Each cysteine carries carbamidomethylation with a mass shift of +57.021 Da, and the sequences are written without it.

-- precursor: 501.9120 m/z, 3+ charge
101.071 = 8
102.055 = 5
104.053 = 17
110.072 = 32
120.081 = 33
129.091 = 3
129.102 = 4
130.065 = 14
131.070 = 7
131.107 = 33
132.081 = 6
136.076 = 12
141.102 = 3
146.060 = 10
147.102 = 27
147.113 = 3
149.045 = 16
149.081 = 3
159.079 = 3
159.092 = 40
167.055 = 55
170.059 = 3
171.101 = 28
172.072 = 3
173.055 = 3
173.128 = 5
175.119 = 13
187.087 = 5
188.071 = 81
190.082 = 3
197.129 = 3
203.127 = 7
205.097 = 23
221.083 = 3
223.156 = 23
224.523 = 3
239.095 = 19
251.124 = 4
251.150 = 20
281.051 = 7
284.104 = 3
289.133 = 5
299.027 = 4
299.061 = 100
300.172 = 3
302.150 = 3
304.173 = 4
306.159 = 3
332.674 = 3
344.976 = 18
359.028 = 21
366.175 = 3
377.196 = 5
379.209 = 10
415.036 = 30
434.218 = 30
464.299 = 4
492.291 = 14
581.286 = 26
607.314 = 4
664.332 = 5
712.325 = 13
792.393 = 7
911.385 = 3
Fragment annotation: {"y1": 175.119, "y2": 306.159, "y3": 377.196, "y4": 434.218, "y5": 581.286, "y6": 712.325, "b2": 251.150, "b4": 379.209, "b5": 492.291, "b6": 607.314, "b7++": 332.674, "b8": 792.393, "y2-NH3": 289.133, "b3-H2O": 304.173, "a2": 223.156, "a5": 464.299, "Q immonium": 101.071, "M immonium": 104.053, "H immonium": 110.072, "F immonium": 120.081}
Peptide: HIAGLN[Deamidated]GQMFGAMR, probability 0.99
Molecular formula: C64H102N20O18S2
Theoretical neutral mass: 1502.7122 Da
Mass error: +1.3 ppm
Matched intensity: 30%
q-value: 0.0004
Residues whose order the peaks leave open: H1-I2, A3-G4

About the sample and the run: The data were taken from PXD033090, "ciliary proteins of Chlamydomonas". Sample species: Chlamydomonas reinhardtii. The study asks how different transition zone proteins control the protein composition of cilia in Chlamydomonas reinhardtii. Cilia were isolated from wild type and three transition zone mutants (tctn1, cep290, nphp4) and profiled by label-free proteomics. Digested with trypsin. Acquisition details: instrument Q Exactive HF, fragmentation HCD.